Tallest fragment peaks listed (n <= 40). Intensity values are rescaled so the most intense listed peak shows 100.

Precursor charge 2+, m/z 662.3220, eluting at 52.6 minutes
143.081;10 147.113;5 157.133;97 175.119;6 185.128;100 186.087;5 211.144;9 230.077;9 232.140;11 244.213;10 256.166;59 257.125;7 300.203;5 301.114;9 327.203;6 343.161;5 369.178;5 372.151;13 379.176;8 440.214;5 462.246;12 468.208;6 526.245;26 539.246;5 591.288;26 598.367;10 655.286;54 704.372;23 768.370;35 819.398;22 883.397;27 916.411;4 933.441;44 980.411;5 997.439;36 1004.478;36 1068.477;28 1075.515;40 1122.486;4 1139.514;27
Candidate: ALAANDIEFM(ox)GR (0.99)
Chemical formula: C56H90N16O19S | Theoretical neutral mass: 1322.6289 Da | Matched intensity: 93% | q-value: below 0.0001 | Source protein: Enhancer binding protein 2 (EBP2), putative (EHI_056380, C4M6Y8) | Position in protein: 57-68 | Measured neutral mass: 1322.629 Da | Order taken from the database: A1-L2
Labelled peaks: y1 +R (175.119), y2 +G (232.140), y3 +M(ox) (379.176), y4 +F (526.245), y5 +E (655.286), y6 +I (768.370), y7 +D (883.397), y8 +N (997.439), y9 +A (1068.477), y10 +A (1139.514), b2 +AL (185.128), b3 +A (256.166), b4 +A (327.203), y4-CH4SO (462.246), y5-CH4SO (591.288), y6-CH4SO (704.372), y7-CH4SO (819.398), y8-CH4SO (933.441), y8-NH3 (980.411), y9-CH4SO (1004.478), y10-CH4SO (1075.515), y10-NH3 (1122.486), b6-NH3 (539.246), a2 (157.133), int AA (143.081), int AN (186.087), int ND (230.077), int AAN (257.125), int AND (301.114), int NDI (343.161), int AAND (372.151)

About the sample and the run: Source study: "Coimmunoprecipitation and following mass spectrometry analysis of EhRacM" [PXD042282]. Taxon: Entamoeba histolytica HM-1:IMSS. The sample: strain: HM-1:IMSS; material: trophozoites; genotype: empty vector (pEhEx-HA mock); treatment: DSP crosslinking; medium: BIS medium; extract: anti-HA co-immunoprecipitation eluate. Digestion protease: trypsin. The instrument was Orbitrap Fusion Lumos.